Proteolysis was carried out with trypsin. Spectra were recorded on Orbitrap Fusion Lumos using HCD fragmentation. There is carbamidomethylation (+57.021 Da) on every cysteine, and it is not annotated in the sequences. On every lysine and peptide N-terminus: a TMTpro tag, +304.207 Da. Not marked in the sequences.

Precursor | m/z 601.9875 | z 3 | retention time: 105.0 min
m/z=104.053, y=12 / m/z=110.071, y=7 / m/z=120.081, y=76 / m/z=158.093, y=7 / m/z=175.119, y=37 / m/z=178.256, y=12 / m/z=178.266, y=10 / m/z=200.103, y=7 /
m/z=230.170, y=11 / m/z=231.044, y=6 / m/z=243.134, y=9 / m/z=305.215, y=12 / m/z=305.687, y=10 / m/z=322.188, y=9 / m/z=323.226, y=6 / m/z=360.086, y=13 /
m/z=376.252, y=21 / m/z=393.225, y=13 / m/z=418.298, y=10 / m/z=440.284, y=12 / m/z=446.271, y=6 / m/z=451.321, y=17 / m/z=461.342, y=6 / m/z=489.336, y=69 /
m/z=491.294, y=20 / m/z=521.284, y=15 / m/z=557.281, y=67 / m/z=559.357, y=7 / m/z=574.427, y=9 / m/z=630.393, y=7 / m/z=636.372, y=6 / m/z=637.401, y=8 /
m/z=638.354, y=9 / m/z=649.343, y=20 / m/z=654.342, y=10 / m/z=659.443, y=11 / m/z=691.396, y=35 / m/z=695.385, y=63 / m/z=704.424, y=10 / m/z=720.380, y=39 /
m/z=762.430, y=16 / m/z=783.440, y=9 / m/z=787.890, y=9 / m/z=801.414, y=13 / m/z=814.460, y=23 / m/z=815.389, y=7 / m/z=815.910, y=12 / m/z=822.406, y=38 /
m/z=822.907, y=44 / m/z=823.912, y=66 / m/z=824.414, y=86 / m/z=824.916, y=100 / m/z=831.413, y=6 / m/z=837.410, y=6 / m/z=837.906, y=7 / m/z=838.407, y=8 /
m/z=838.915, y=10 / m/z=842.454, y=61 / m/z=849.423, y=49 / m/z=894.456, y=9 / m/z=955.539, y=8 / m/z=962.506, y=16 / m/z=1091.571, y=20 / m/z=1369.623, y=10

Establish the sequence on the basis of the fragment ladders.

Precursor (3+) at m/z 601.9875: neutral mass 1802.941 Da.

y ladder as read from the C-terminus, with water plus a proton (19.018) as the base:
y1 175.119: +156.101 = R
y2 322.188: +147.069 = F
y3 393.225: +71.037 = A
y4 521.284: +128.059 = Q
y5 649.343: +128.059 = Q
y6 720.380: +71.037 = A
y7 849.423: +129.043 = E
y8 962.506: +113.083 = L/I
Last y ion to whole peptide (MH+): 841.44 = residues left unassigned

Reading the b ions from the N-terminus, with a proton (1.007) as the start:
b1 491.294: +490.287 = W with the terminal +304.21
b3 695.385: +204.091 = maybe F + G; order not shown
b4 842.454: +147.069 = F
b5 955.539: +113.085 = L/I

The steps fix W<gap 204.091>FLEAQQAFR, where a mass stands for residues that they leave open. Read L as L or I.

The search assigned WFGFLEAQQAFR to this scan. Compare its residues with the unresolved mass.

FG accounts for the 204.091 gap (calc. 204.090).
Total: 1802.943 Da calculated, 1802.941 Da from the precursor.

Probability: 99%
Explained peaks: Imm-F = 120.081, y1-NH3 = 158.093, y1 = 175.119, cleaved tag = 305.215, y2 = 322.188, y3 = 393.225, b1 = 491.294, y4 = 521.284, y5 = 649.343, b3 = 695.385, y6 = 720.380, a4 = 814.460, y7-H2O = 831.413, b4 = 842.454, y7 = 849.423, b5 = 955.539, y8 = 962.506, y9-H2O = 1091.571